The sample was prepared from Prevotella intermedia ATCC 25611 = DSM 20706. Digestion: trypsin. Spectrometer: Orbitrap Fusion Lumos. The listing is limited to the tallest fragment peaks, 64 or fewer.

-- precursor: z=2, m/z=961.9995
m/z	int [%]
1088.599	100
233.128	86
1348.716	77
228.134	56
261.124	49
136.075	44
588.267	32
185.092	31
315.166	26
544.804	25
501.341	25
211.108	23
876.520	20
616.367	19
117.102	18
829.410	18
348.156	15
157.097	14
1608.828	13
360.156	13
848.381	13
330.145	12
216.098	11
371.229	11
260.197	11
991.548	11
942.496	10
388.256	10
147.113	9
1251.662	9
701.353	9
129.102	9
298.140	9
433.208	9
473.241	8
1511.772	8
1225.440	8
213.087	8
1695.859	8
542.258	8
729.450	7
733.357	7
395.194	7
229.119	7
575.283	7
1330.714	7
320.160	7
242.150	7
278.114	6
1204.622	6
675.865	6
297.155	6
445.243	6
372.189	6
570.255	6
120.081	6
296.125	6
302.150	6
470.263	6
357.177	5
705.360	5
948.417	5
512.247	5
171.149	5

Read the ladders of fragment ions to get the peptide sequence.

Since the precursor at m/z 961.9995 has charge 2+, its neutral mass is 1921.984 Da.

Stepping through the y ions from the C-terminus, beginning from water plus a proton (19.018):
y1 147.113: +128.095 = K
y2 260.197: +113.084 = L/I
y3 388.256: +128.059 = Q
y4 501.341: +113.085 = L/I
y5 616.367: +115.026 = D
y6 729.450: +113.083 = L/I
y7 876.520: +147.070 = F
y8 991.548: +115.028 = D
y9 1088.599: +97.051 = P
y10 1251.662: +163.063 = Y
y11 1348.716: +97.054 = P
y12 1511.772: +163.056 = Y
y13 1608.828: +97.056 = P
y14 1695.859: +87.031 = S
Subtract the last y ion from the whole peptide (MH+): 227.13 = maybe A + R, or L/I + N, or Q + V; order not shown

In the b series, reading runs from the N-terminus and begins at a proton (1.007):
b2 228.134: +227.127 = maybe A + R, or L/I + N, or Q + V; order not shown
b3 315.166: +87.032 = S
b5 575.283: +260.117 = maybe L/I + M(+15.99), or P + Y; order not shown

Sequence with mass gaps: (227.127 Da)SPYPYPDFLDLQLK. I and L are not distinguished.

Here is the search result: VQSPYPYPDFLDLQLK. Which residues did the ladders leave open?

227.127 = VQ (calculated 227.127)
The whole peptide comes to 1921.983 Da, against 1921.984 measured.

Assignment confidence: 0.99
Peak identities: 147.113 -> y1 | 260.197 -> y2 | 388.256 -> y3 | 501.341 -> y4 | 616.367 -> y5 | 729.450 -> y6 | 876.520 -> y7 | 991.548 -> y8 | 1088.599 -> y9 | 544.804 -> y9²⁺ | 1251.662 -> y10 | 1348.716 -> y11 | 1511.772 -> y12 | 1608.828 -> y13 | 1695.859 -> y14 | 228.134 -> b2 | 315.166 -> b3 | 575.283 -> b5 | 129.102 -> y1-H2O | 371.229 -> y3-NH3 | 1330.714 -> y11-H2O | 211.108 -> b2-NH3 | 297.155 -> b3-H2O | 298.140 -> b3-NH3 | 395.194 -> b4-NH3 | 157.097 -> int SP-CO | 185.092 -> int SP | 213.087 -> int PD | 216.098 -> int QS | 229.119 -> int LD | 233.128 -> int PY-CO | 242.150 -> int LQ | 261.124 -> int PY | 330.145 -> int SPY-H2O | 348.156 -> int SPY | 357.177 -> int DLQ | 360.156 -> int PDF | 470.263 -> int LDLQ | 473.241 -> int PDFL | 588.267 -> int PDFLD | 701.353 -> int PDFLDL | 733.357 -> int PYPDFL | 120.081 -> imm F | 136.075 -> imm Y